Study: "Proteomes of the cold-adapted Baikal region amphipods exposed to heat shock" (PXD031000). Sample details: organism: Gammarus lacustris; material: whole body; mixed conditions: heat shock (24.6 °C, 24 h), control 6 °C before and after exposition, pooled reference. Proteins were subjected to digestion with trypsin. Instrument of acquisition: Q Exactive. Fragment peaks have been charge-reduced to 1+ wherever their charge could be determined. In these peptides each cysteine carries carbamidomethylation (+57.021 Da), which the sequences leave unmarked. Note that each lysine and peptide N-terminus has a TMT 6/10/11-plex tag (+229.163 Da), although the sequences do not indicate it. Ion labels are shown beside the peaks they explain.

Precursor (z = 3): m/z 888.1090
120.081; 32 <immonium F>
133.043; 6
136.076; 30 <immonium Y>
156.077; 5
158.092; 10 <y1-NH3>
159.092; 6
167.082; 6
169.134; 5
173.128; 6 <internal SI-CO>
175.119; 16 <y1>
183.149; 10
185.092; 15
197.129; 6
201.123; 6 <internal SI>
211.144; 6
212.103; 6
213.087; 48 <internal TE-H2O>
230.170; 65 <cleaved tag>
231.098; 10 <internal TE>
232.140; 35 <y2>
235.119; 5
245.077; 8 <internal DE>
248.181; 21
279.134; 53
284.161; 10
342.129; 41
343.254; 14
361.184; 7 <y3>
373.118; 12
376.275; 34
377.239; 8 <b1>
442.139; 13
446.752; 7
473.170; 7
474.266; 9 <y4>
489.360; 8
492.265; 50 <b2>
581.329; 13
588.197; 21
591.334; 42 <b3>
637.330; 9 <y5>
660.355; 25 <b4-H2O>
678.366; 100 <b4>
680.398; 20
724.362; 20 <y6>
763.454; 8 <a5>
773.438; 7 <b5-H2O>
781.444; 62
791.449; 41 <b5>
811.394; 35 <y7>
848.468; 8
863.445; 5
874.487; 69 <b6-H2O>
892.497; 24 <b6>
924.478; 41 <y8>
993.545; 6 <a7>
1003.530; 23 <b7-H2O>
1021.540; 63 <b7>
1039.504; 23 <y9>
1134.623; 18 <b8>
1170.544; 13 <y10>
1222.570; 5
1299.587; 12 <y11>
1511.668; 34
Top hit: FDVSITELP[Oxidation]DEMDLSSYIEGR picked at isotope +1
Match probability: 0.98
Alternatives: nothing close
Molecular formula: C113[13C]4H182N25[15N]O42S; Matched intensity: 66%; Precursor neutral mass: 2661.305 Da (M+1 peak); Stretches of unproven order: P9-D10